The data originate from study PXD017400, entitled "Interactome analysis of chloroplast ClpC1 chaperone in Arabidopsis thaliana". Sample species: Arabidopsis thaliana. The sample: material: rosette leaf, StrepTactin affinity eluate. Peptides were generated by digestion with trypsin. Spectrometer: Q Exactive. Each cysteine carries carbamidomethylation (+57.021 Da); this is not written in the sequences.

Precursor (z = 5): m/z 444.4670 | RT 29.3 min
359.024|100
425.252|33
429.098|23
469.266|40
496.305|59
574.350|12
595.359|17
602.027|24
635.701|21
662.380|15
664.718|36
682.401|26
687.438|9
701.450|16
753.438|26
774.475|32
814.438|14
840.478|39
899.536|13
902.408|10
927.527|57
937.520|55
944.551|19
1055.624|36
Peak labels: 496.305 (y4) | 595.359 (y5) | 682.401 (y6) | 753.438 (y7) | 840.478 (y8) | 937.520 (y9) | 469.266 (y9++) | 602.027 (y16+++) | 635.701 (y17+++) | 664.718 (y18+++) | 927.527 (b8) | 944.551 (y17-NH3++) | 899.536 (a8)
Candidate: ILSTINRELLKPSASVALHR
Confidence in the match: very high
Elemental formula: C98H172N30O28
Theoretical neutral mass: 2217.2957 Da
Intensity explained: 59%
Backbone bonds with an ion: 10 of 19
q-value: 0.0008